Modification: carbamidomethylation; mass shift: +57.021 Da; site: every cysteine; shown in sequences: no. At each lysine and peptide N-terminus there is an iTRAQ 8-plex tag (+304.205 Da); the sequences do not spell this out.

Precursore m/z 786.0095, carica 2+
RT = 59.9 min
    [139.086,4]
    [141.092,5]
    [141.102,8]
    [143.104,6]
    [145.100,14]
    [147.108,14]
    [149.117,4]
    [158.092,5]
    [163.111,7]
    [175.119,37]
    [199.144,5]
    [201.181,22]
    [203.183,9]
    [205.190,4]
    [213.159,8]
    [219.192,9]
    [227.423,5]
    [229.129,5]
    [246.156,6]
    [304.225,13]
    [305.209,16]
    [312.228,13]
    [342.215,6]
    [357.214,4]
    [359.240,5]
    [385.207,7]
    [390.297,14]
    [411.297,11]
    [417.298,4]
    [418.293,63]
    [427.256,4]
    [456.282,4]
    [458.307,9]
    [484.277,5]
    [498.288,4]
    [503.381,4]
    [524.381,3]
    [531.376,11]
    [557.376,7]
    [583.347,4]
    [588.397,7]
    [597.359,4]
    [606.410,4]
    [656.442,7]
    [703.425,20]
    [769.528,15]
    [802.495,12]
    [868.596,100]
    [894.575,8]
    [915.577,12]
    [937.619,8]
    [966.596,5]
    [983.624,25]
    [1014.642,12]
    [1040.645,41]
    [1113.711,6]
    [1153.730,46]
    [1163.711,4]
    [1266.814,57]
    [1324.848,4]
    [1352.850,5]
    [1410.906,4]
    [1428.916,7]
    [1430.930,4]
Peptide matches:
* LLGN(+0.98)VLVVVLAR 99%
Molecular formula: C66[13C]7H131N18[15N]O18; Precursor error: -5.1 ppm; Share of listed intensity explained: 67%; Precursor neutral mass: 1570.004 Da
Peaks accounted for: y1 at 175.119, y2 at 246.156, y3 at 359.240, y4 at 458.307, y5 at 557.376, y6 at 656.442, y7 at 769.528, y8 at 868.596, y9 at 983.624, y10 at 1040.645, y11 at 1153.730, b1 at 418.293, b2 at 531.376, b3 at 588.397, b4 at 703.425, b5 at 802.495, b6 at 915.577, b7 at 1014.642, b8 at 1113.711, y1-NH3 at 158.092, y2-NH3 at 229.129, y3-NH3 at 342.215, y9-NH3 at 966.596, a1 at 390.297, a2 at 503.381, int VV at 199.144, int VL at 213.159, int VLV at 312.228, int LGN(+0.98)V at 385.207, int VLVV at 411.297, int N(+0.98)VLV at 427.256, intact tag at 305.209

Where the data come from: Species: Capra hircus. Sample conditions: strain: Anhui white goat; material: ovary; itraq mix: prepubertal and pubertal ovaries. Protease: trypsin. The instrument used was Q Exactive HF.